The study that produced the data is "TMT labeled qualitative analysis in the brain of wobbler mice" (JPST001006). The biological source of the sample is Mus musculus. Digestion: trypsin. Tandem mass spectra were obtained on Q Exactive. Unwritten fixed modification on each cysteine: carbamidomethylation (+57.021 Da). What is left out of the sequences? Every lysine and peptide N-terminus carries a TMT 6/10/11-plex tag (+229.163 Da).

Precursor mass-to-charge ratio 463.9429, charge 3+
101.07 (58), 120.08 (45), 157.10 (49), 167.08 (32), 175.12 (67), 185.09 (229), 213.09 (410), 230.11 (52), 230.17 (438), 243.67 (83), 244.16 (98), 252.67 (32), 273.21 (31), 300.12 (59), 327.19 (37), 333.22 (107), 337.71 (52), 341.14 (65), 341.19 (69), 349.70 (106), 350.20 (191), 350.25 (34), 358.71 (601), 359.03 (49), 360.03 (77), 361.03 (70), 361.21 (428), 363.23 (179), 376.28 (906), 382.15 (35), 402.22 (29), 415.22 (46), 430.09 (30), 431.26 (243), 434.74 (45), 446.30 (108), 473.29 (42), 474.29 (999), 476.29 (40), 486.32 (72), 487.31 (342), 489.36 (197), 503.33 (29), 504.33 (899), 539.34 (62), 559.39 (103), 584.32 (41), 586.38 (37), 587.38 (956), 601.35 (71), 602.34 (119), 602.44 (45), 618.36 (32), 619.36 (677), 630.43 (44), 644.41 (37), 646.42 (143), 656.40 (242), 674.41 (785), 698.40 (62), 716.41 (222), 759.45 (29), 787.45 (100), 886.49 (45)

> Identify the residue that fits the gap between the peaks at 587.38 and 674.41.
Gap of 87.03 observed, consistent with residue mass 87.03 for serine (S).

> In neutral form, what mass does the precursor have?
1388.807 Da. Working: subtract the proton mass 1.00728 from the m/z, then multiply by 3.

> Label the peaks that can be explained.
101.07 [imm Q], 157.10 [SP-CO internal], 167.08 [SP-H2O internal], 185.09 [SP internal], 213.09 [PD internal], 230.17 [tag ion], 244.16 [y2-NH3++], 252.67 [y2++], 300.12 [SPD internal], 333.22 [a1+], 341.14 [PDQ internal], 349.70 [y4-H2O++], 350.20 [y4-NH3++], 358.71 [y4++], 361.21 [b1+], 376.28 [y1+], 402.22 [y5++], 446.30 [a2+], 474.29 [b2+], 486.32 [y2-H2O+], 487.31 [y2-NH3+], 504.33 [y2+], 559.39 [a3+], 587.38 [b3+], 601.35 [y3-H2O+], 602.34 [y3-NH3+], 619.36 [y3+], 646.42 [a4+], 656.40 [b4-H2O+], 674.41 [b4+], 698.40 [y4-H2O+], 716.41 [y4+], 886.49 [b6+]

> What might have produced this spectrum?
MLLSPDQK, 0.99

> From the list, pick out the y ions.
y1, y2, y3, y4 and y5.